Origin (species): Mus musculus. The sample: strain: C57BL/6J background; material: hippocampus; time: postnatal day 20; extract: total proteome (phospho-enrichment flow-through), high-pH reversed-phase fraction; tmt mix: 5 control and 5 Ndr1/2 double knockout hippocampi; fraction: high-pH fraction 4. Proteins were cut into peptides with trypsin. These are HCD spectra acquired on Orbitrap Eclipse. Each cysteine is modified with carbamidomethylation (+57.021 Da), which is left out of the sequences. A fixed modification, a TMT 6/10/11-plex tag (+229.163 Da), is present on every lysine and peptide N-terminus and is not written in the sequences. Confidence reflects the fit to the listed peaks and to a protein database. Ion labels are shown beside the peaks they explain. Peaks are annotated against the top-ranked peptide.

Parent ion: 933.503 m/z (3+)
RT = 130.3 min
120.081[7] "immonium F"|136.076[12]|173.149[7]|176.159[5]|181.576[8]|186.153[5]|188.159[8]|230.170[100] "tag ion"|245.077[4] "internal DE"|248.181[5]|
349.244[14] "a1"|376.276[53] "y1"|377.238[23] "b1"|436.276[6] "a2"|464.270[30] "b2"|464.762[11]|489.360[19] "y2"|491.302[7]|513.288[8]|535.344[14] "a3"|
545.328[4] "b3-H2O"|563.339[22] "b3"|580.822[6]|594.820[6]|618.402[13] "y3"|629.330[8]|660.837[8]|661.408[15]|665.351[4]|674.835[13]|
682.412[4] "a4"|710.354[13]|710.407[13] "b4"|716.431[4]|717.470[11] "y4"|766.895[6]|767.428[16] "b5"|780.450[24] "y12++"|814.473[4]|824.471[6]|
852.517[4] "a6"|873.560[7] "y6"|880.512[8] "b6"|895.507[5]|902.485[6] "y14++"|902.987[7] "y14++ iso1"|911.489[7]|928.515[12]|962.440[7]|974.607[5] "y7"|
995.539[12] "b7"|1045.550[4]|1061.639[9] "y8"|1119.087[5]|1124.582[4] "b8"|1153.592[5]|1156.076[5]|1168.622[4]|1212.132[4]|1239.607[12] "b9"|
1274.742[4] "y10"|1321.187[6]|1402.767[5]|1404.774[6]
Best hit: FSVFGIDEDERNVSTGVVELK (99%)
Modified residues: only the fixed ones | Molecular formula: C119[13C]8H202N28[15N]2O40 | Theoretical neutral mass: 2797.4904 Da | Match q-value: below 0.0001 | Protein: Synaptotagmin-12 (Syt12, Q920N7) | Residues: 237-257 | Protein's organism: Mus musculus | Observed mass: 2797.487 Da
Probably co-isolated: RNGSGINPYCALIEEAYGLDK [z=3] - y2 491.302, y4 661.408, b6 814.473, y5 824.471, y6 895.507, b7 928.515, y8 1153.592